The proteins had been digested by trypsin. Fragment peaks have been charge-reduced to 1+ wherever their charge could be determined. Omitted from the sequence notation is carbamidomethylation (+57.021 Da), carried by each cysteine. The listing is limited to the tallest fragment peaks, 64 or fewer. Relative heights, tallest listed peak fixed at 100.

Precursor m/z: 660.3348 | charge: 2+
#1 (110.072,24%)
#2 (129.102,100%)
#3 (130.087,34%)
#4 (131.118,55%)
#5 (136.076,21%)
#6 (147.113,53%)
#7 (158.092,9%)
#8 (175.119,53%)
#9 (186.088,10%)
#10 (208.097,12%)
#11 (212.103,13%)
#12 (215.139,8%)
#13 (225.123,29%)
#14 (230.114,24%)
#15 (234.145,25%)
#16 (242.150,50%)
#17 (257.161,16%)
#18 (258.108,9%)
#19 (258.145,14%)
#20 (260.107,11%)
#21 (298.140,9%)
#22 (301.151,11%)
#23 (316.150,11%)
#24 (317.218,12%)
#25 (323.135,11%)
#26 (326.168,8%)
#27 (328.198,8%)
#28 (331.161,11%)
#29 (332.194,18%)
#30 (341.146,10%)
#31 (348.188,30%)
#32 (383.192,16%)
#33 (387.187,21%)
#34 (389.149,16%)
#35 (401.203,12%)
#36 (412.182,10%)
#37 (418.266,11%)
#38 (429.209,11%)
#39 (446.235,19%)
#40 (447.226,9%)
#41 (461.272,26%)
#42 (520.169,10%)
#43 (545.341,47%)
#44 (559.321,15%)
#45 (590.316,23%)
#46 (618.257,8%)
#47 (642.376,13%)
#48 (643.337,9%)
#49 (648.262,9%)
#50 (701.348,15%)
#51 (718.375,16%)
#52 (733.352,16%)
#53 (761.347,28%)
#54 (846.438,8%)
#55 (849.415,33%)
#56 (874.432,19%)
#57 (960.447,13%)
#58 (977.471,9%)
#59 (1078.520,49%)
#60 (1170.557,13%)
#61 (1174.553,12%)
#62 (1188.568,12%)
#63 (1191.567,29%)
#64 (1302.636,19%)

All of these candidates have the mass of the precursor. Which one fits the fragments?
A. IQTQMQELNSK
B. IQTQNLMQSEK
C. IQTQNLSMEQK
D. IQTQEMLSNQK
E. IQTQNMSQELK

IQTQMQELNSK, candidate A. How many b and y ions match? 10 for A, 5 for B, 5 for C, 5 for D and 5 for E.

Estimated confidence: high, 99%
Interpreted peaks: y1-18 (129.10), y1-17 (130.09), y1 (147.11), b2-17 (225.12), y2 (234.15), b2 (242.15), b3-17 (326.17), y3-17 (331.16), y3 (348.19), internal-MQE (389.15), y4 (461.27), y5 (590.32), y6-17 (701.35), y6 (718.38), y7 (849.42), y8-17 (960.45), y8 (977.47), y9 (1078.52), y10-18 (1188.57)